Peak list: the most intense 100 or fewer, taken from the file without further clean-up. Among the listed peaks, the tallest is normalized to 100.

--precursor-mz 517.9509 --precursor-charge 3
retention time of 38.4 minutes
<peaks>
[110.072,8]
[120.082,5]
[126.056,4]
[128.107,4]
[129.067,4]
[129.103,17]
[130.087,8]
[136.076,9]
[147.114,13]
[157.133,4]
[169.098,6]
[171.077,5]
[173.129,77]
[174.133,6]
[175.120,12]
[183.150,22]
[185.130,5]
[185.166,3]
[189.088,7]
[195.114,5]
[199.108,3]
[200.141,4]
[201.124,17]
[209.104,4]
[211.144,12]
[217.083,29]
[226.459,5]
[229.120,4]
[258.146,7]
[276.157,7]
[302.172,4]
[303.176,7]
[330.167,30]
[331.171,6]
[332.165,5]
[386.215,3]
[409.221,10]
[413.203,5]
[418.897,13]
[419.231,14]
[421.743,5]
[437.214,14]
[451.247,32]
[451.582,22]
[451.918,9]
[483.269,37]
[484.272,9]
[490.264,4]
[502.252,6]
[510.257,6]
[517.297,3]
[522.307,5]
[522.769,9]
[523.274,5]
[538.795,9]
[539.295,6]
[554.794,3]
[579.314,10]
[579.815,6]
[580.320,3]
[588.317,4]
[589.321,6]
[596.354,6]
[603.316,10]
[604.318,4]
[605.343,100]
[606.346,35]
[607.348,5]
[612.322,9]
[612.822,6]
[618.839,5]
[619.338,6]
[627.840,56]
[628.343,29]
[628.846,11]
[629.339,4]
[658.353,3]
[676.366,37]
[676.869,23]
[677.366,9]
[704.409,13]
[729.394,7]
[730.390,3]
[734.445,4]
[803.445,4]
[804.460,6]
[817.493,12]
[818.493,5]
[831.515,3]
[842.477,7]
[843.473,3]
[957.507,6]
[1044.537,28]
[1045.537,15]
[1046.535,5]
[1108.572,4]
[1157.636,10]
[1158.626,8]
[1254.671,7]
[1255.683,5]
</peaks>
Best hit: SLPPLSDLARPEEK
Match probability: 99%
PTMs: none; Precursor mass error: +0.3 ppm; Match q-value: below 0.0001; Order taken from the database: S1-L2, P11-E12
Explained peaks: 129.103 y1-H2O+ | 130.087 y1-NH3+ | 147.114 y1+ | 173.129 a2+ | 174.133 a2+ isotope | 201.124 b2+ | 258.146 y2-H2O+ | 276.157 y2+ | 413.203 int PLSD | 418.897 y11+++ | 419.231 y11+++ isotope | 421.743 y7++ | 451.247 y12+++ | 451.582 y12+++ isotope | 451.918 y12+++ 2nd isotope | 502.252 y4+ | 510.257 int PPLSD | 522.769 y9++ | 523.274 y9++ isotope | 579.314 y10++ | 579.815 y10++ isotope | 580.320 y10++ 2nd isotope | 618.839 y11-H2O++ | 619.338 y11-NH3++ | 627.840 y11++ | 628.343 y11++ isotope | 628.846 y11++ 2nd isotope | 658.353 y5+ | 676.366 y12++ | 676.869 y12++ isotope | 677.366 y12++ 2nd isotope | 729.394 y6+ | 842.477 y7+ | 957.507 y8+ | 1044.537 y9+ | 1045.537 y9+ isotope | 1046.535 y9+ 2nd isotope | 1157.636 y10+ | 1254.671 y11+ | 1255.683 y11+ isotope

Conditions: The proteins underwent trypsin digestion. Fragmentation method: HCD.